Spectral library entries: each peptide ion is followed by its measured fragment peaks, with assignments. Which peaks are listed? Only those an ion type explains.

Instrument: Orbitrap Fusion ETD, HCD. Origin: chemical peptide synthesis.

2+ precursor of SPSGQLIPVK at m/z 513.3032
<peaks>
129.102,24% = y(1)-H2O+;
130.086,12% = y(1)-NH3+;
147.113,37% = y(1)+;
157.097,36% = a(2)+;
185.092,32% = b(2)+;
246.181,7% = y(2)+;
343.234,100% = y(3)+;
370.174,6% = int. PSGQ;
386.202,10% = int. SGQL;
412.249,7% = int. GQLI;
456.317,14% = y(4)+;
469.787,52% = y(9)++;
483.258,8% = int. PSGQL;
504.293,8% = precursor-H2O++;
552.279,6% = b(6)-H2O+;
569.401,11% = y(5)+;
570.287,15% = b(6)+;
596.340,7% = int. PSGQLI;
754.483,23% = y(7)+;
841.515,58% = y(8)+
</peaks>
Confidence in the match: confident, 99%

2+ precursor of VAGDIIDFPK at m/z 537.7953
<peaks>
120.081,5% = F immonium;
129.065,1% = int. AG;
129.102,3% = y(1)-H2O+;
143.118,52% = a(2)+;
147.113,4% = y(1)+;
171.113,41% = b(2)+;
201.122,2% = int. DI-CO;
226.155,5% = y(2)-H2O+;
228.134,5% = b(3)+;
229.118,1% = int. DI;
244.093,5% = int. AGD;
244.165,34% = y(2)+;
286.139,4% = int. GDI;
342.201,2% = int. DII;
343.160,9% = b(4)+;
357.176,4% = int. AGDI;
391.233,16% = y(3)+;
399.223,2% = int. GDII;
428.250,3% = a(5)+;
452.737,2% = y(8)++;
456.244,2% = b(5)+;
488.259,1% = y(9)++;
506.260,14% = y(4)+;
619.346,24% = y(5)+;
847.454,10% = y(7)+;
886.470,2% = y(8)-H2O+;
904.476,100% = y(8)+;
975.513,55% = y(9)+
</peaks>
Confidence in the match: confident, 99%

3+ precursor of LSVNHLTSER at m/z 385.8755
<peaks>
110.071,31% = H immonium;
158.092,5% = y(1)-NH3+;
159.113,54% = int. SV-CO;
173.128,20% = a(2)+;
175.119,31% = y(1)+;
187.108,17% = int. SV;
201.123,10% = b(2)+;
214.118,3% = int. VN;
223.155,6% = int. HL-CO;
224.115,7% = int. NH-CO;
251.150,10% = int. HL;
252.109,21% = int. NH;
301.149,3% = int. SVN;
304.161,4% = y(2)+;
351.177,10% = int. VNH;
362.689,5% = y(6)-H2O++;
365.192,6% = int. NHL;
371.695,65% = y(6)++;
391.193,20% = y(3)+;
419.710,5% = y(7)-H2O++;
420.203,30% = y(7)-NH3++;
428.716,50% = y(7)++;
438.209,15% = int. SVNH;
469.738,15% = y(8)-NH3++;
474.231,4% = y(4)-H2O+;
475.219,4% = y(4)-NH3+;
478.253,15% = y(8)++;
492.241,100% = y(4)+;
512.762,11% = y(9)-H2O++;
513.255,28% = y(9)-NH3++;
521.767,66% = y(9)++;
523.299,8% = a(5)+;
551.294,10% = b(5)+;
587.314,6% = y(5)-H2O+;
605.324,98% = y(5)+;
742.383,41% = y(6)+;
839.402,8% = y(7)-NH3+;
856.427,39% = y(7)+
</peaks>
Confidence in the match: confident, 99%

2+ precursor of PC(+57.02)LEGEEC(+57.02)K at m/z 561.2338
<peaks>
102.054,3% = E immonium;
129.102,11% = y(1)-H2O+;
130.086,6% = y(1)-NH3+;
133.042,10% = C(cam) immonium;
147.113,14% = y(1)+;
230.095,41% = a(2)+;
258.090,79% = b(2)+;
307.143,43% = y(2)+;
371.175,21% = b(3)+;
403.160,3% = int. C(+57.02)LE;
418.175,8% = y(3)-H2O+;
436.185,15% = y(3)+;
500.216,13% = b(4)+;
512.708,9% = y(8)++;
565.224,3% = y(4)+;
622.250,46% = y(5)+;
686.281,7% = b(6)+;
733.275,10% = y(6)-H2O+;
751.291,54% = y(6)+;
815.326,8% = b(7)+;
864.376,100% = y(7)+;
1024.407,84% = y(8)+
</peaks>
Confidence in the match: confident, 99%